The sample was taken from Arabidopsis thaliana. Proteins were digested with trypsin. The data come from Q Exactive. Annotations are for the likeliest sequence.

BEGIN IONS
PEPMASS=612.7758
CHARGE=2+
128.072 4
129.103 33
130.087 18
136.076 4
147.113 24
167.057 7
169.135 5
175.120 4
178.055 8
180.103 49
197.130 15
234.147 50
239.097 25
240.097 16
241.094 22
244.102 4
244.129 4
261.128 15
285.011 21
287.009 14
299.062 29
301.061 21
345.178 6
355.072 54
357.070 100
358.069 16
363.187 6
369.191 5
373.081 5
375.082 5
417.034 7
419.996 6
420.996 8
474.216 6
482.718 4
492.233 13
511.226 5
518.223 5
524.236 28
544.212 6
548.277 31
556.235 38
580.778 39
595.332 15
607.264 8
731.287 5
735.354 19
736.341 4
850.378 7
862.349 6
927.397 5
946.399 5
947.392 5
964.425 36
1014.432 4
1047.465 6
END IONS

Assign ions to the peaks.
mz,ion
129.103,y1-18
130.087,y1-17
147.113,y1
197.130,b2-64
234.147,y2
261.128,b2
345.178,y3-18
363.187,y3
474.216,y4-18
482.718,y8^2
492.233,y4
524.236,y9-64^2
556.235,y9^2
580.778,parent-64^2
607.264,y5
735.354,y6
850.378,y7
862.349,b7
946.399,y8-18
947.392,y8-17
964.425,y8
1047.465,y9-64

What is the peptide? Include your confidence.
IM(+15.99)NDKDEESK
Estimated confidence: 99%